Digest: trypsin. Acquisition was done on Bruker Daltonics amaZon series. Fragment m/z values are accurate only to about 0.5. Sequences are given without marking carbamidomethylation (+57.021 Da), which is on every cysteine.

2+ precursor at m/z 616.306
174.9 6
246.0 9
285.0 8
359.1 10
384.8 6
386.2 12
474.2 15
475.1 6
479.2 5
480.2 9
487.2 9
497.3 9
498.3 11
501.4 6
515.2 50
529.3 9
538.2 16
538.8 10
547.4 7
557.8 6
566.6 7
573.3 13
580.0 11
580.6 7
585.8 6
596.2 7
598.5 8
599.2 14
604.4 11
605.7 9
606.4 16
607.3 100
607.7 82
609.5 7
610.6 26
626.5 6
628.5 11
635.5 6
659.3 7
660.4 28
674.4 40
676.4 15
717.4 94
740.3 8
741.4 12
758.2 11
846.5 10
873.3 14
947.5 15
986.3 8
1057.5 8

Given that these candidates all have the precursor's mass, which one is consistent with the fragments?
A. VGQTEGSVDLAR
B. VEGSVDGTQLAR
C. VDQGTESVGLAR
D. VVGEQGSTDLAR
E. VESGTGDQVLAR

Answer A: VGQTEGSVDLAR. The number of matched b and y ions is 19 for A, 9 for B, 10 for C, 10 for D and 9 for E.

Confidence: 99%
Interpreted peaks:
285.0	b3
359.1	y3 or y7^2
386.2	b4
474.2	y4
475.1	y4 isotope
487.2	a5
497.3	b5-H2O
498.3	b5-NH3
515.2	b5
538.2	y10^2
557.8	y11-H2O^2
566.6	y11^2
573.3	y5
607.3	prec-H2O^2
659.3	b7
660.4	y6
717.4	y7
740.3	b8-H2O
741.4	b8-NH3
758.2	b8
846.5	y8
873.3	b9
947.5	y9